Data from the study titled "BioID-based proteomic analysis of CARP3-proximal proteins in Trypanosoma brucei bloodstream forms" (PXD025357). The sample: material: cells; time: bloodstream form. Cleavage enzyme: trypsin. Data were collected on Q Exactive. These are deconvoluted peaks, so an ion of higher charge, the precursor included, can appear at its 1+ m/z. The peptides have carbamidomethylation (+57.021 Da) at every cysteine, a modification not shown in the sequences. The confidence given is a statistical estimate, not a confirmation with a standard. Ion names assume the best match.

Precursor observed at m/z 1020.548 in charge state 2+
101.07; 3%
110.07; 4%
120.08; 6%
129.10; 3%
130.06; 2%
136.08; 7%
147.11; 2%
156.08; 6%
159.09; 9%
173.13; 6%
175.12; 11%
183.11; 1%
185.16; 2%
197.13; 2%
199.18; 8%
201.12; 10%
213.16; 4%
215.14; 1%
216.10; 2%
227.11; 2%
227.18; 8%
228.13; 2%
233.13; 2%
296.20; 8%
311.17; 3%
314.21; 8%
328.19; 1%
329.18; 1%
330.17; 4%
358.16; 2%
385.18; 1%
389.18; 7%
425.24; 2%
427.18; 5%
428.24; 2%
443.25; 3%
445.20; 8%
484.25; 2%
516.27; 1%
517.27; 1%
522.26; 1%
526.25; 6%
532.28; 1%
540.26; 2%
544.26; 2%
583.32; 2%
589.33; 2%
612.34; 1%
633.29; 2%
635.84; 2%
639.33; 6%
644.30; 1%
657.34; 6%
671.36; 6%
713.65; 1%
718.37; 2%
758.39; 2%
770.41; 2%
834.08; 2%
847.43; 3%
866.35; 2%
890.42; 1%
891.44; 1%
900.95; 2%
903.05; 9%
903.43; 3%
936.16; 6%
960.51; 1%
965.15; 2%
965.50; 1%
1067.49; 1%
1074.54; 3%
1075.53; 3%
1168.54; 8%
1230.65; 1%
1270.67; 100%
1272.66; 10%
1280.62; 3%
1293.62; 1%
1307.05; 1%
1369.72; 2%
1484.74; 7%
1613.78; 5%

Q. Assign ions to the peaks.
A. 173.13 IS-28 internal, 175.12 y1, 183.11 IS-18 internal, 197.13 VP internal, 199.18 a2, 201.12 IS internal, 227.18 b2, 228.13 NL internal, 296.20 b3-18, 311.17 PVN internal, 314.21 b3, 330.17 SLE internal, 358.16 LED internal, 443.25 ISLE internal, 445.20 SLED internal, 589.33 y5, 635.84 y11^2+, 671.36 b6, 718.37 y6, 847.43 y7, 960.51 y8, 1074.54 y9, 1270.67 y11

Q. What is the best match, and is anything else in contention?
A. {"LISLEDVPVNLEETEAIR": "almost certain"}

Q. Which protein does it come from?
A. PH domain-containing protein (Tb03.48O8.360, Q582W2), residues 615 to 632.

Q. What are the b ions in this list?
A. b2, b3 and b6.